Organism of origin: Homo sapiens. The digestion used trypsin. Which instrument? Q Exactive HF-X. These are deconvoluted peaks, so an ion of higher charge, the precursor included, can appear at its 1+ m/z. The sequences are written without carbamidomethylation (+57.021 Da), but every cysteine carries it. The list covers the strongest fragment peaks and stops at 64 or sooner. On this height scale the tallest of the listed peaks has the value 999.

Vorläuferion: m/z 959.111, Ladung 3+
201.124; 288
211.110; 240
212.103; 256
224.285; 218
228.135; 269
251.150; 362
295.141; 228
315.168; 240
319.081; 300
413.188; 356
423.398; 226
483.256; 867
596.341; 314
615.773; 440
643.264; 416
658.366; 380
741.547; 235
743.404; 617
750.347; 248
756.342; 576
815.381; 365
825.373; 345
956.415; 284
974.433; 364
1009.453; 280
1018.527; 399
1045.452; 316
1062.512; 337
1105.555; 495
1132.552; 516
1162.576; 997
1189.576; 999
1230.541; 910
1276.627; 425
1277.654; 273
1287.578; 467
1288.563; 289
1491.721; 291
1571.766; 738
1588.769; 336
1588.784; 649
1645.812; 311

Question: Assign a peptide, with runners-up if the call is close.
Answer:
* HT(+79.97)GPGILSMANAGPNTNGSQFFICTAK(+4.03)	99%

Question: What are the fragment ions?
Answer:
201.124 internal LS
212.103 internal PN
319.081 b2
413.188 b8-18(2+)
483.256 y4
596.341 y5
615.773 b12(2+)
643.264 b6
658.366 b7-98
743.404 y6
756.342 b7
825.373 b8-18
956.415 b9-18
974.433 b9
1018.527 y8
1045.452 b10
1105.555 y9
1132.552 b12-98
1162.576 y10
1189.576 b13-98
1230.541 b12
1276.627 y11
1287.578 b13
1491.721 y13
1571.766 y14-17
1588.769 y14
1645.812 y15